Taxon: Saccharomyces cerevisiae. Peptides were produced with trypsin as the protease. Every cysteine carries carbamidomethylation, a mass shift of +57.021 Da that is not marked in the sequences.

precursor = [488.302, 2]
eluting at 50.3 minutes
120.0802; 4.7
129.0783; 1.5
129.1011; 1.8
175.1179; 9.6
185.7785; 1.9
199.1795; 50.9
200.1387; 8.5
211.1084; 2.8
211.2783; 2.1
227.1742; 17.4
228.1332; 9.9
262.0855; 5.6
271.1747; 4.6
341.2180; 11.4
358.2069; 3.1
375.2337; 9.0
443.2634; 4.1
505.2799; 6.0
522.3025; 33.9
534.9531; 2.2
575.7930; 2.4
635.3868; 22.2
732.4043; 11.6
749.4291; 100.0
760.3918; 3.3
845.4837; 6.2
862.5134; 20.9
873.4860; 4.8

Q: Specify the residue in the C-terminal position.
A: Arginine (R)

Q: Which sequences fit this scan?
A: LLNLFSIR - confident

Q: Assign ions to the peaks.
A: 120.0802: imm(F) | 175.1179: y1 | 199.1795: a2 | 200.1387: internal LN-CO | 227.1742: b2 | 228.1332: internal LN | 271.1747: y2-NH3 | 341.2180: b3 | 358.2069: y3-NH3 | 375.2337: y3 | 505.2799: y4-NH3 | 522.3025: y4 | 635.3868: y5 | 732.4043: y6-NH3 | 749.4291: y6 | 845.4837: y7-NH3 | 862.5134: y7